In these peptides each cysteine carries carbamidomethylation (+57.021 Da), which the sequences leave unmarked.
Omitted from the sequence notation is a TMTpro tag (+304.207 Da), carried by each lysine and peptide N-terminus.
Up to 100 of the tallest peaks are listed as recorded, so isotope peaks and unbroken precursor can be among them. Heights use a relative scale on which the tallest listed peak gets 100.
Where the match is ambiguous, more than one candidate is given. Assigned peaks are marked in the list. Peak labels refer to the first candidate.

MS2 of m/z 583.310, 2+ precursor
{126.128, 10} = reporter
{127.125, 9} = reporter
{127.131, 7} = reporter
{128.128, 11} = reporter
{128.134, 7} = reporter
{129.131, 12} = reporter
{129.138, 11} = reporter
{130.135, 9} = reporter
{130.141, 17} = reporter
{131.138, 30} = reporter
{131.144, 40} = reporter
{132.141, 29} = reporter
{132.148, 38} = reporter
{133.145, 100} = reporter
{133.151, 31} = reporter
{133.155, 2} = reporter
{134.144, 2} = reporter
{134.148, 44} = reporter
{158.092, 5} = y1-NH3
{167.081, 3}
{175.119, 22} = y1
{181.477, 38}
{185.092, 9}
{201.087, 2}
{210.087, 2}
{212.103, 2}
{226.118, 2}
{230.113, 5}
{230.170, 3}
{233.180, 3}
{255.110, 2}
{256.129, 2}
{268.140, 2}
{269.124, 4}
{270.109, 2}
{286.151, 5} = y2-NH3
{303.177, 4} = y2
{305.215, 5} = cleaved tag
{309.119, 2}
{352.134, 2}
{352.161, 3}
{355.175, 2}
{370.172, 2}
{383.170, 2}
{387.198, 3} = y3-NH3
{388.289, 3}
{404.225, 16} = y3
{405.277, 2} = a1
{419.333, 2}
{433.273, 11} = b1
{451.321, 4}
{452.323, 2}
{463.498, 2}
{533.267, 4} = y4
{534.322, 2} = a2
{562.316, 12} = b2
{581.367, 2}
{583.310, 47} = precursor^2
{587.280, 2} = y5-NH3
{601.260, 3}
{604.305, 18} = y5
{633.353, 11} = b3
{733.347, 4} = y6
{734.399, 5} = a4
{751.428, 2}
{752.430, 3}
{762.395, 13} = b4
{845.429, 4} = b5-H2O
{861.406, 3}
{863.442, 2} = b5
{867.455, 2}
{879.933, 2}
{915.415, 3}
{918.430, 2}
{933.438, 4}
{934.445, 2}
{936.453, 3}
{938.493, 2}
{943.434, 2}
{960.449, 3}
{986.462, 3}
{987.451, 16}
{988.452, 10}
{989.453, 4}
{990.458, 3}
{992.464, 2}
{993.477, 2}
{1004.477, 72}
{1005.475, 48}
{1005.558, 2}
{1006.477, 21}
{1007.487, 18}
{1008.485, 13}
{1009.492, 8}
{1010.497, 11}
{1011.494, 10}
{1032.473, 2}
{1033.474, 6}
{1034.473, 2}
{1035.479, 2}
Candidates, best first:
  QEAETQR [99%]
Mods: only the fixed ones | Molecular formula: C41[13C]7H81N13[15N]2O18 | Intensity explained: 60% | Cleavages seen: 6 of 6 | Protein match: Acyl-coenzyme A thioesterase 11 (Acot11, Q8VHQ9) | Protein's organism: Mus musculus | Residues whose order the peaks leave open: none

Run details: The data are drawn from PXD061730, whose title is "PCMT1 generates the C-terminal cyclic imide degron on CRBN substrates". The study covers Homo sapiens and Mus musculus. The sample: run type: fraction series; material: hippocampus; tmt channels: wild type and Crbn knockout mice (4 each); fraction: 14. The proteins underwent trypsin digestion. Acquisition details: instrument Orbitrap Eclipse, fragmentation HCD.